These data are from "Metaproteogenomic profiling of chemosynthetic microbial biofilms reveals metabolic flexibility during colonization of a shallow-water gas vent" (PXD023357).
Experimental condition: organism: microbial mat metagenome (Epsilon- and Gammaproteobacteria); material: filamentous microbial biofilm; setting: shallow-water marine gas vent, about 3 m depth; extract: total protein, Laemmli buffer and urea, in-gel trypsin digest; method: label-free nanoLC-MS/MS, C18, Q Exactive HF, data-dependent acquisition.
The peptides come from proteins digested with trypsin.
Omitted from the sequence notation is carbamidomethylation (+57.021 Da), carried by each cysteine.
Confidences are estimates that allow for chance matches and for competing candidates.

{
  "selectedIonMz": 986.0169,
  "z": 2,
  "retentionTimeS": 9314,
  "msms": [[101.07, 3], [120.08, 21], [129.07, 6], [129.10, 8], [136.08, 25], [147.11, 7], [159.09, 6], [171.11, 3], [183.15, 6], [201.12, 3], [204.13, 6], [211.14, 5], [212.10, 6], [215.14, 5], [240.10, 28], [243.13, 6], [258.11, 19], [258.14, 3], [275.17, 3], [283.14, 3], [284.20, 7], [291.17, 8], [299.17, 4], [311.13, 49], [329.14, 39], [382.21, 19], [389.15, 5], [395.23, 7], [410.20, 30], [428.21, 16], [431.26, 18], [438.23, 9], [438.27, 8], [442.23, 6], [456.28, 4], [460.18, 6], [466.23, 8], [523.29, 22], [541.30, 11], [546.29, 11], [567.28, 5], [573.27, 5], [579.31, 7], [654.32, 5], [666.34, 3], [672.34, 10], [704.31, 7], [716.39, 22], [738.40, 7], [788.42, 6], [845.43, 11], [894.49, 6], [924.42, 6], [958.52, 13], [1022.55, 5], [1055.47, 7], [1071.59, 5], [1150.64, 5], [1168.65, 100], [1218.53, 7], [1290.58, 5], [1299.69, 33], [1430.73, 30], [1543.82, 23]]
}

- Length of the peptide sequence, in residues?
  Peptide length = 18 residues.

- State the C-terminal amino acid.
  It is lysine (K).

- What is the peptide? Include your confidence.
  EQAVLMMPILEGLDGVQK (99%)

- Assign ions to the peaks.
    147.11 y1 +K
  275.17 y2 +Q
  431.26 y4 +GV
  546.29 y5 +D
  716.39 y7 +GL
  845.43 y8 +E
  958.52 y9 +L
  1071.59 y10 +I
  1168.65 y11 +P
  1299.69 y12 +M
  1430.73 y13 +M
  1543.82 y14 +L
  258.11 b2 +EQ
  329.14 b3 +A
  428.21 b4 +V
  541.30 b5 +L
  672.34 b6 +M
  129.10 y1-H2O
  258.14 y2-NH3
  1150.64 y11-H2O
  240.10 b2-H2O
  311.13 b3-H2O
  410.20 b4-H2O
  523.29 b5-H2O
  654.32 b6-H2O
  171.11 int(AV)
  183.15 int(PI-CO)
  211.14 int(PI)
  215.14 int(LE-CO)
  243.13 int(LE)
  284.20 int(AVL)
  299.17 int(QAV)
  101.07 imm(Q)